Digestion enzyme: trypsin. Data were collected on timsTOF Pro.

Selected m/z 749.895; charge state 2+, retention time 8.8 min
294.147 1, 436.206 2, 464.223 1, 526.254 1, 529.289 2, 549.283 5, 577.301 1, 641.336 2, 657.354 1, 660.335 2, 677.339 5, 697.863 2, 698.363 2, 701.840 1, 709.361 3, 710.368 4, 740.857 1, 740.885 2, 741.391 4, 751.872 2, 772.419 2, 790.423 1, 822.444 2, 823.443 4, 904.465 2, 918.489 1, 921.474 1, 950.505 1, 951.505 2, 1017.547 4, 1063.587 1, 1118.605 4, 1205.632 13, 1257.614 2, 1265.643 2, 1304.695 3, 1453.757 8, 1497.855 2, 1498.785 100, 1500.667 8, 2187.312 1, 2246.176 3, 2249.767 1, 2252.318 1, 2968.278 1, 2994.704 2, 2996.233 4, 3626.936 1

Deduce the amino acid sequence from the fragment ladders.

Taking the precursor at m/z 749.895 with its charge of 2+, we get a neutral mass of 1497.775 Da.

Beginning at water plus a proton (19.018), read the y ions from the C-terminus:
y ion 436.206: +417.188 = a stretch that the mass alone does not identify
y ion 549.283: +113.077 = L/I
y ion 677.339: +128.056 = Q
y ion 790.423: +113.084 = L/I
y ion 904.465: +114.042 = N
y ion 1017.547: +113.082 = L/I
y ion 1118.605: +101.058 = T
y ion 1205.632: +87.027 = S
y ion 1304.695: +99.063 = V
Final y -> MH+: 194.09 = H with the terminal +57.02

Series: b; read from: N-terminus; start: a proton (1.007):
b ion 709.361: +708.354 = a stretch that the mass alone does not identify
b ion 822.444: +113.083 = L/I
b ion 950.505: +128.061 = Q
b ion 1063.587: +113.082 = L/I
b ion 1265.643: +202.056 = possibly D + S (order not shown)
Delta mass, final b ion to full peptide (MH+ minus water): 215.13 = possibly K + S (order not shown)

Sequence with mass gaps: (+57.02)-HVSTLNLQL{202.056}{215.13}. Leu and Ile weigh the same, so both are written L.

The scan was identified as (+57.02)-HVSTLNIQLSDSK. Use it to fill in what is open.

Gap 202.056 -> SD (202.059)
Gap 215.13 -> SK (215.127)
Total: 1497.779 Da calculated, 1497.775 Da from the precursor.

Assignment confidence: 85%
Lower-ranked matches: H(+57.02)VSTLNIQLSDSK, probability 5%
Fragment matches under the best match: 436.206 [y4] | 464.223 [b4-H2O] | 549.283 [y5] | 577.301 [b5-H2O] | 677.339 [y6] | 709.361 [b6] | 740.885 [precursor-H2O^2] | 741.391 [precursor-NH3^2] | 772.419 [y7-H2O] | 790.423 [y7] | 822.444 [b7] | 904.465 [y8] | 950.505 [b8] | 1017.547 [y9] | 1063.587 [b9] | 1118.605 [y10] | 1205.632 [y11] | 1265.643 [b11] | 1304.695 [y12] | 1498.785 [precursor]